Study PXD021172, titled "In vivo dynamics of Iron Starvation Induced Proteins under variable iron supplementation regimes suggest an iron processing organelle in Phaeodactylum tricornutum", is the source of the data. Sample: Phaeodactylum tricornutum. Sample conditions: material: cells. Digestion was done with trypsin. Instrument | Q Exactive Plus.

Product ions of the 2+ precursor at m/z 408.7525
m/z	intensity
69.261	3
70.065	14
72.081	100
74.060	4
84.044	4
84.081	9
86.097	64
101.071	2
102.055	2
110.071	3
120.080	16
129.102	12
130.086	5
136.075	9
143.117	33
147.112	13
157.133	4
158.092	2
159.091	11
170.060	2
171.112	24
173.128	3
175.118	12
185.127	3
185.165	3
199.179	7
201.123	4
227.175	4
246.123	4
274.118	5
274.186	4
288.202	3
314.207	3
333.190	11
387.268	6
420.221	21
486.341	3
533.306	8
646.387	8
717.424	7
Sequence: VALISWK
Probability correct: 99%
Molecular formula: C40H65N9O9; Calculated monoisotopic mass: 815.4905 Da; Mass error: -0.1 ppm; Intensity explained: 80%; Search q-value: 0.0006; From protein: Uncharacterized protein (PHATRDRAFT_46491, B7G1E8); Neutral mass: 815.490 Da
Ion assignments:
immonium V: 72.081
immonium L/I: 86.097
a2: 143.117
b2: 171.112
y3: 420.221
y1: 147.112
y1-H2O: 129.102
immonium W: 159.091
y2: 333.190
immonium K-NH3: 84.081
y5: 646.387
y4: 533.306
internal LI-CO: 199.179
y6: 717.424
y1-NH3: 130.086
internal SW: 274.118
internal IS: 201.123
internal AL-CO: 157.133
internal SW-CO: 246.123
internal LI: 227.175
internal AL: 185.127
internal LIS: 314.207
internal IS-CO: 173.128